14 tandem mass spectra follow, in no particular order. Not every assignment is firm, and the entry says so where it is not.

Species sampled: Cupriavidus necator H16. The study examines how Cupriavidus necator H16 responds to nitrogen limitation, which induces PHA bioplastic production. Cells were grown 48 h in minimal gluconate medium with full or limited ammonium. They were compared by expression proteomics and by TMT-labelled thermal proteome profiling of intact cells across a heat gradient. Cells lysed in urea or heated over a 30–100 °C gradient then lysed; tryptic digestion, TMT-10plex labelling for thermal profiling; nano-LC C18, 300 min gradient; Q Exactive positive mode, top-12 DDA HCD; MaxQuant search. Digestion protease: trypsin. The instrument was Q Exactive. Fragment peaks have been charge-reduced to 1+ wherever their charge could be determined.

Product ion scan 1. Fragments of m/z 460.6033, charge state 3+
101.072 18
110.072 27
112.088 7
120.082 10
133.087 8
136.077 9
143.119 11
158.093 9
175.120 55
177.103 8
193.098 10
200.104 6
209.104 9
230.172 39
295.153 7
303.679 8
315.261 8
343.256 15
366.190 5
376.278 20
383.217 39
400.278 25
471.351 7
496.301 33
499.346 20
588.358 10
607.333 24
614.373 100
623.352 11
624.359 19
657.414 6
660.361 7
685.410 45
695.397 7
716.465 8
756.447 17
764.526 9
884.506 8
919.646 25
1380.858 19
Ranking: {"(tmt)-LGVDAAQIAHR": "high"}
Annotated peaks: 614.37 b4, 175.12 y1, 685.41 b5, 383.22 y3, 230.17 intact tag, 496.30 y4, 110.07 imm(H), 400.28 b2, 607.33 y5-NH3, 499.35 b3, 624.36 y5, 101.07 imm(Q), 756.45 b6, 343.26 b1, 158.09 y1-NH3, 209.10 int(AH), 884.51 b7, 315.26 a1, 695.40 y6, 112.09 imm(R-NH3), 471.35 a3, 295.15 y2-NH3, 200.10 int(AQ), 657.41 a5, 366.19 y3-NH3

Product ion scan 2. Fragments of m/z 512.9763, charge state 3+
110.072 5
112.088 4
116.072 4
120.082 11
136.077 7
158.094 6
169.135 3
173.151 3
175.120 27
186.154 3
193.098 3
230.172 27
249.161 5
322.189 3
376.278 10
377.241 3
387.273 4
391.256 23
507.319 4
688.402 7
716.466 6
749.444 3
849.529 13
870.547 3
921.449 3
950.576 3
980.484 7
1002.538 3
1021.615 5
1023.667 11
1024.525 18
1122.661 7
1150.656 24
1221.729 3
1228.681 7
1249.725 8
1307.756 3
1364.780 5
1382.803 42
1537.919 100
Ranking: {"(tmt)-FK(tmt)DTAEVLR": "high"}
Annotated peaks: 175.12 y1, 230.17 intact tag, 1150.66 b6, 849.53 b3, 120.08 imm(F), 1249.73 b7, 688.40 y6, 1122.66 a6, 158.09 y1-NH3, 1021.62 b5, 387.27 y3, 112.09 imm(R-NH3), 377.24 b1, 1221.73 a7, 950.58 b4

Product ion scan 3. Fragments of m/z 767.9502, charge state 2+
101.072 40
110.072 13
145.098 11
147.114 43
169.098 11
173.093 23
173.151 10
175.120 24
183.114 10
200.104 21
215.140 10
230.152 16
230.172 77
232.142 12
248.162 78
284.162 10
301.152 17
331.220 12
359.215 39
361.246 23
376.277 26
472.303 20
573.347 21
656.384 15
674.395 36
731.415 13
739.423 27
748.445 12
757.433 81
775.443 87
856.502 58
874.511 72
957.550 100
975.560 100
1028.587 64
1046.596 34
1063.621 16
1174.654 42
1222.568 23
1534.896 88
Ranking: none found

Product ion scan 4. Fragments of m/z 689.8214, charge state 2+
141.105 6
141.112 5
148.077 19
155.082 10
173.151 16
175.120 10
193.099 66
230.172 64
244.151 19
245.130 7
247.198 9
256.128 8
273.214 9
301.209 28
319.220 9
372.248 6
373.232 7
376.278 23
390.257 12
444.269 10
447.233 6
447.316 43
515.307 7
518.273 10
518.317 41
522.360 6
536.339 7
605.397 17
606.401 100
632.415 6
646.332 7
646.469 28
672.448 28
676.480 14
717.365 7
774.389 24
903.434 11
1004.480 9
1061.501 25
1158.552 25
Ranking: no peptide assigned

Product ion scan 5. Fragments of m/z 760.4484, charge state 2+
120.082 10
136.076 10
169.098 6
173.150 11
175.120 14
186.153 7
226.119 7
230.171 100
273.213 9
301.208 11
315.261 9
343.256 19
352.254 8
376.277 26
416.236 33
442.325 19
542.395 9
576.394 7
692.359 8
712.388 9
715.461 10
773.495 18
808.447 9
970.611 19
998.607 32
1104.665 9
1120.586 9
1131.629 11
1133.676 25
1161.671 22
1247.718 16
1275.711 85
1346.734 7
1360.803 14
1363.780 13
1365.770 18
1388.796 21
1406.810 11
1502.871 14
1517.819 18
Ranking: {"(tmt)-NQYGLPEIK(tmt)": "low"}
Annotated peaks: 230.17 intact tag, 376.28 y1, 136.08 imm(Y), 715.46 y4, 692.36 b4

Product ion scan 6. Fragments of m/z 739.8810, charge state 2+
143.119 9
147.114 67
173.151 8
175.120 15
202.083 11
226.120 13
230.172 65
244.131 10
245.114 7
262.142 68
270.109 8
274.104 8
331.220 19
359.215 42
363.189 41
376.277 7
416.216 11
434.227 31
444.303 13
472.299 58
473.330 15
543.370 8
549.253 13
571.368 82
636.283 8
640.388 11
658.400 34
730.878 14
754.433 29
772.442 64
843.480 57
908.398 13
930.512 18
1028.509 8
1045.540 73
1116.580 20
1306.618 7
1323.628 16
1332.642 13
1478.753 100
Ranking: unassigned

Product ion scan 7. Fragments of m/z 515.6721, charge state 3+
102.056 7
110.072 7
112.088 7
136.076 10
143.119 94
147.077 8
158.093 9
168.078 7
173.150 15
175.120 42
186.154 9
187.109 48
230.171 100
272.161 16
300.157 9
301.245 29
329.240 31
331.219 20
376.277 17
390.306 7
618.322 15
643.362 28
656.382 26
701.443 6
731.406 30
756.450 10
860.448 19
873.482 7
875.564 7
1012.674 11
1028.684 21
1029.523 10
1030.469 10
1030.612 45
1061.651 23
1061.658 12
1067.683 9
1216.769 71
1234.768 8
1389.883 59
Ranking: not identified

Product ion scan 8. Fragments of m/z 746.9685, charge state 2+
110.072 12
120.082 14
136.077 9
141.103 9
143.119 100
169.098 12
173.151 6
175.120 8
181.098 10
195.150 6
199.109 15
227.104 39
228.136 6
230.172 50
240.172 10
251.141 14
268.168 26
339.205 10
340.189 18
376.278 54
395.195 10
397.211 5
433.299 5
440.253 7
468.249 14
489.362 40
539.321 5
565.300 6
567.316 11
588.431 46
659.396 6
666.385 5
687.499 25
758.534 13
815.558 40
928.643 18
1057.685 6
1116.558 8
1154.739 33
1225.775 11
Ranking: not identified

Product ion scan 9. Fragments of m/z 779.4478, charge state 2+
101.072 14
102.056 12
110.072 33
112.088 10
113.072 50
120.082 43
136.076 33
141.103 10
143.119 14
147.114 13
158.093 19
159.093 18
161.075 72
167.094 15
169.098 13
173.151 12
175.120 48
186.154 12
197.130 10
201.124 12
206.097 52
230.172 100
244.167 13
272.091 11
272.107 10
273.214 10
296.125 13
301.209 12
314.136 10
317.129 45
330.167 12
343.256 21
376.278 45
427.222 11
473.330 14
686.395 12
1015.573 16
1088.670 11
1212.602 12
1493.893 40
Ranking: unassigned

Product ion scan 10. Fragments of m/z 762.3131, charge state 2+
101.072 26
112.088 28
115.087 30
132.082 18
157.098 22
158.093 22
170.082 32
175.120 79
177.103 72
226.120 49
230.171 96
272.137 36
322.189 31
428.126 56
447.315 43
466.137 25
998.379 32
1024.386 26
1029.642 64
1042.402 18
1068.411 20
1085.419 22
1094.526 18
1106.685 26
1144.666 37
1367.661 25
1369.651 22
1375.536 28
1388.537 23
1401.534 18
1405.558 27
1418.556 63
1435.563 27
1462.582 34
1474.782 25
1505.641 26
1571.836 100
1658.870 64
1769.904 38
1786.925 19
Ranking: not identified

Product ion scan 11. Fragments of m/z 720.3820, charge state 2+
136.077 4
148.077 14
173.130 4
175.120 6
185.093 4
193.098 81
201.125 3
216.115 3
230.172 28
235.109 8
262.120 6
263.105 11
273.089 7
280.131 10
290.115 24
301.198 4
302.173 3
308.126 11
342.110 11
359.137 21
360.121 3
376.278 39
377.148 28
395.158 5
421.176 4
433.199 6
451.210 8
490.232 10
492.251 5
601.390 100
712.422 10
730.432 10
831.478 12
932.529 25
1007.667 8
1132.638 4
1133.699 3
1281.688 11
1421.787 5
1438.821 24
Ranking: unidentified

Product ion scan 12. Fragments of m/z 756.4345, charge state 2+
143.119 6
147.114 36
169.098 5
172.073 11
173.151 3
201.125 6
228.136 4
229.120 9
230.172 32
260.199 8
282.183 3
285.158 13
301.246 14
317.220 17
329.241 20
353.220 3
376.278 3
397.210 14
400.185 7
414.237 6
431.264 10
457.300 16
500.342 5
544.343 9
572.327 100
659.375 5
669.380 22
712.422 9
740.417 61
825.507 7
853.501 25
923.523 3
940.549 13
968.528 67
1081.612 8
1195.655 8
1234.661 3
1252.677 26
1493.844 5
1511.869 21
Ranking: unassigned

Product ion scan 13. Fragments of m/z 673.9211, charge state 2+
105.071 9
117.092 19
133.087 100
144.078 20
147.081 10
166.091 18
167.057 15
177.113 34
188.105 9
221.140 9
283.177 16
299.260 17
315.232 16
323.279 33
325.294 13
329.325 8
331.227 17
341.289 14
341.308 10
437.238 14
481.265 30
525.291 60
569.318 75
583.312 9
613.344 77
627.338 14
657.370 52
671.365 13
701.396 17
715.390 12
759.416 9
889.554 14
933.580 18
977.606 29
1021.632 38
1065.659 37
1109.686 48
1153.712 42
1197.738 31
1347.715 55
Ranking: none found

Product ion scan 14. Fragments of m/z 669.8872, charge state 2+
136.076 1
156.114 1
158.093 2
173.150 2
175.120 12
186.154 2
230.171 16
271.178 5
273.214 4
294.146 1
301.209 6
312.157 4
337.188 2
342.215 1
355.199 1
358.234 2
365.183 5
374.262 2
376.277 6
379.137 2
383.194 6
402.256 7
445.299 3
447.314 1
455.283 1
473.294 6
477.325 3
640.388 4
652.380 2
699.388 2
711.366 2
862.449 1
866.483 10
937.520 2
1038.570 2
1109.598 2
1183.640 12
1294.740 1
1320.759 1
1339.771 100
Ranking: unassigned